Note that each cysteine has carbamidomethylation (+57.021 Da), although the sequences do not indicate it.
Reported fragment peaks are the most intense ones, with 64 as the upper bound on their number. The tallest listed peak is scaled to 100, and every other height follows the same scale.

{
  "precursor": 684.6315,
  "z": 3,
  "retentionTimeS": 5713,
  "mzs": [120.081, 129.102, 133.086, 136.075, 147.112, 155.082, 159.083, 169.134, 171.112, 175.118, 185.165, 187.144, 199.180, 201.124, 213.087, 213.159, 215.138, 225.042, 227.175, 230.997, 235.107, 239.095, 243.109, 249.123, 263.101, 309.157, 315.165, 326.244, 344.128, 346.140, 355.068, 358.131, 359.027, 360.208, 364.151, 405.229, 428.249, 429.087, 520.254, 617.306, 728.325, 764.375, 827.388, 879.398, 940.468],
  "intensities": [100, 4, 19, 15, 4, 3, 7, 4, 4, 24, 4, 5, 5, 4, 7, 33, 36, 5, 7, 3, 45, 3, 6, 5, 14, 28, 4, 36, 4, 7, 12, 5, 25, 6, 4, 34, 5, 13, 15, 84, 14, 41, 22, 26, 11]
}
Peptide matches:
  DFTFNQDSFADFPDMVR (99%)
Molecular formula: C92H126N22O30S
Precursor error: -0.2 ppm
Share of listed intensity explained: 58%
Bond coverage: 8 of 16
Protein: Lysosomal alpha-glucosidase (Gaa, P70699)
Protein's organism: Mus musculus
Neutral mass: 2050.873 Da
Fragment ions:
120.081 → imm F
175.118 → y1
213.087 → internal PD
235.107 → a2
243.109 → internal NQ
249.123 → internal FT
263.101 → b2
309.157 → y5(2+)
344.128 → internal PDM
346.140 → b3-H2O
364.151 → b3
405.229 → y3
520.254 → y4
617.306 → y5
764.375 → y6
879.398 → y7

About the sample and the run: The sample was prepared from Mus musculus. Conditions of this sample: material: neural stem cell line from fetal forebrain. Proteins were cut into peptides with trypsin. The measurements were made on Q Exactive.